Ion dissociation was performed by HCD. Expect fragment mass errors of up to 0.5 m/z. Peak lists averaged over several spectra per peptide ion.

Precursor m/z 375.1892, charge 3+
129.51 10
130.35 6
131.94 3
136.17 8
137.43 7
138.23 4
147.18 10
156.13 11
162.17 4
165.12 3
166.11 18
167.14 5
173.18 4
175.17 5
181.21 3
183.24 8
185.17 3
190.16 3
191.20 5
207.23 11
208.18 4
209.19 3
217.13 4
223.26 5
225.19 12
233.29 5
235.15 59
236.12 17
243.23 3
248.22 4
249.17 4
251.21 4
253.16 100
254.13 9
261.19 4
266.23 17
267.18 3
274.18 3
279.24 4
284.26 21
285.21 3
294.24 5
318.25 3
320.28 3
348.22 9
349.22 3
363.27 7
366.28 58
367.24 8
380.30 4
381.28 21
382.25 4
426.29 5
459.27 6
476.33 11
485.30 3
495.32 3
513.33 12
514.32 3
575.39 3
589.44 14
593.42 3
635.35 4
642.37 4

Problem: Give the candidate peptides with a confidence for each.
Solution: DHIFETPHK, probability 99%

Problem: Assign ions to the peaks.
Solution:
| m/z | ion |
|---|---|
| 147.18 | y1 +K |
| 284.26 | y2 +H |
| 381.28 | y3 +P |
| 253.16 | b2 +DH |
| 366.28 | b3 +I |
| 513.33 | b4 +F |
| 642.37 | b5 +E |
| 266.23 | y2-H2O |
| 235.15 | b2-H2O |
| 348.22 | b3-H2O |
| 225.19 | a2 |
| 367.24 | b3 iso1 |
| 382.25 | y3 iso1 |
| 514.32 | b4 iso1 |

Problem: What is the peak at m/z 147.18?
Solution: The ion observed at m/z 147.18 is y1. It represents the last residue (K), charge 1+.